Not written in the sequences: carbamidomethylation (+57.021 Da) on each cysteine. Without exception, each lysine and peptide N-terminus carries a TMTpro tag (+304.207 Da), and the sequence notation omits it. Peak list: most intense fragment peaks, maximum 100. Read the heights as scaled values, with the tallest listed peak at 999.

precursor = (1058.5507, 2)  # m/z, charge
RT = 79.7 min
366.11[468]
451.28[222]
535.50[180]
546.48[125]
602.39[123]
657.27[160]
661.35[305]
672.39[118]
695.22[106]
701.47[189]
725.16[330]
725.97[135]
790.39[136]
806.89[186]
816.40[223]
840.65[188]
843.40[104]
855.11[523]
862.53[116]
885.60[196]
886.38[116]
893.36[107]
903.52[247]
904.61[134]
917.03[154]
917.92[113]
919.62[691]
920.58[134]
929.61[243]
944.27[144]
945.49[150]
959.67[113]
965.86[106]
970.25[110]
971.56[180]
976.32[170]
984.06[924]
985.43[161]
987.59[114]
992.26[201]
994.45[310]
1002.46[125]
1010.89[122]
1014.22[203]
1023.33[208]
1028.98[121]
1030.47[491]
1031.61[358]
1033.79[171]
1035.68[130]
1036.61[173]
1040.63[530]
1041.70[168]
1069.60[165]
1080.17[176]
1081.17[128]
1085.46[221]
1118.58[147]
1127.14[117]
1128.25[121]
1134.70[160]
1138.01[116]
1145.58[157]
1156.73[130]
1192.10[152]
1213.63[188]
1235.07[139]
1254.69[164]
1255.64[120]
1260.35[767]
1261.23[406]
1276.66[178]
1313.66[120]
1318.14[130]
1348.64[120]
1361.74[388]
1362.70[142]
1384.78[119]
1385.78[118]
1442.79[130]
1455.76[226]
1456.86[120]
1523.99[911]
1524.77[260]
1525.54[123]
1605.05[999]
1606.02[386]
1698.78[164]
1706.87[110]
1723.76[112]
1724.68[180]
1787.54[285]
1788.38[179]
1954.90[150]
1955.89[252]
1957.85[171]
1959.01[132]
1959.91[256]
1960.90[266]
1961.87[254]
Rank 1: LQDEIQNMKEEM [almost certain]
Modified residues: only the fixed ones; Chemical formula: C77[13C]14H152N18[15N]4O30S2; Monoisotopic mass: 2115.0837 Da; Precursor error: +1.5 ppm; Explained intensity: 22%; Backbone bonds with an ion: 11 of 11; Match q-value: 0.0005; Protein match: Vimentin (VIM, P08670); Position in protein: 365-376; Measured neutral mass: 2115.087 Da; Order not fixed by the main ion series: none
Fragment matches: b2 = 546.48, b3 = 661.35, b4 = 790.39, y4 = 840.65, b9++ = 855.11, b5-H2O = 885.60, b5 = 903.52, b5 13C = 904.61, b10++ = 919.62, y5 = 971.56, b11++ = 984.06, y6 = 1085.46, b7 = 1145.58, y7 = 1213.63, b8 = 1276.66, y9 = 1455.76, y9 13C = 1456.86, y11 = 1698.78

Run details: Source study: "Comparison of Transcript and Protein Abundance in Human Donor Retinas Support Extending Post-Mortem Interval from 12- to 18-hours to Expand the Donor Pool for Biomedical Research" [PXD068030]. The specimen is from Homo sapiens. Sample conditions: material: retina (macular punch inferior to fovea); mixed in multiplex: post-mortem interval 12 h and 18 h, 7 donors; fraction: high pH fraction 22% acetonitrile. Cleaved with trypsin. Fragmentation was carried out by CID, with Orbitrap Eclipse as the instrument. Fragment m/z values are accurate only to about 0.5.